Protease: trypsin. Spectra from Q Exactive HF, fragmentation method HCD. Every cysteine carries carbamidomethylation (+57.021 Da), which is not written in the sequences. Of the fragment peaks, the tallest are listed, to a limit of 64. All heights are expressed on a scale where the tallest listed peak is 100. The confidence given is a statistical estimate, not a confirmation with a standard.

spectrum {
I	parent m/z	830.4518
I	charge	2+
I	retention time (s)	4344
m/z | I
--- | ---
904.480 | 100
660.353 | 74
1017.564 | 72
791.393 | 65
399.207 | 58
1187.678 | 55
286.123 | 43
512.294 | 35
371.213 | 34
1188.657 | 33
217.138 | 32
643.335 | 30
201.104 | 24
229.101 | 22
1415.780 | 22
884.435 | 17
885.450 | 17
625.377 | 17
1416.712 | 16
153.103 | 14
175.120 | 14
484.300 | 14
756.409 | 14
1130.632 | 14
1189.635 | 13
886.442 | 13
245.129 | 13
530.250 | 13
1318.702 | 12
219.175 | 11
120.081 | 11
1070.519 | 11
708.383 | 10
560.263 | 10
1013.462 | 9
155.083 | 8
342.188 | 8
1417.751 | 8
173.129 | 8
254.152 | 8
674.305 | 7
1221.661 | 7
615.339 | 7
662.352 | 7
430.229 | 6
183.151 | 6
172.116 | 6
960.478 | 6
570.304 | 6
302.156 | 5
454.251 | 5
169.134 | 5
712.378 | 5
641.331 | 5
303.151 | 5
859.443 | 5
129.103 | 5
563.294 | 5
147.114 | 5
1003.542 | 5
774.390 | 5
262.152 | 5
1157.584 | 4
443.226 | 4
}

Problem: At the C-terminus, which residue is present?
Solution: Arginine [R].

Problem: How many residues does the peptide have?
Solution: Number of residues: 15.

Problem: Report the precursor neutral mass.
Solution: Neutral mass: 1658.889 Da; formula: (m/z − 1.00728) × 2.

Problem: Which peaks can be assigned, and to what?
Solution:
175.120	y1
262.152	y2
563.294	y5
660.353	y6
791.393	y7
904.480	y8
1017.564	y9
1130.632	y10
1187.678	y11
1318.702	y12
1415.780	y13
708.383	y13(2+)
245.129	b2
342.188	b3
530.250	b5
643.335	b6
756.409	b7
217.138	a2
615.339	a6
155.083	PG internal
229.101	PM internal
286.123	PMG internal
302.156	MGL internal
399.207	LPMG internal
512.294	PMGLI internal
625.377	PMGLII internal

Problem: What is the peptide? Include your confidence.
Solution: MLPMGLIIMPGMISR
Confidence: near certain
Could also be: none in contention

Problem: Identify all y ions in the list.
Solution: y1, y2, y5, y6, y7, y8, y9, y10, y11, y12 and y13.

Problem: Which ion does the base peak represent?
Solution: m/z 904.480 corresponds to y8, i.e. the last 8 residues (IMPGMISR), charge 1+.

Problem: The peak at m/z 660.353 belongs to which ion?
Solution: The signal at m/z 660.353 corresponds to y6, namely the last 6 residues (PGMISR), charge 1+.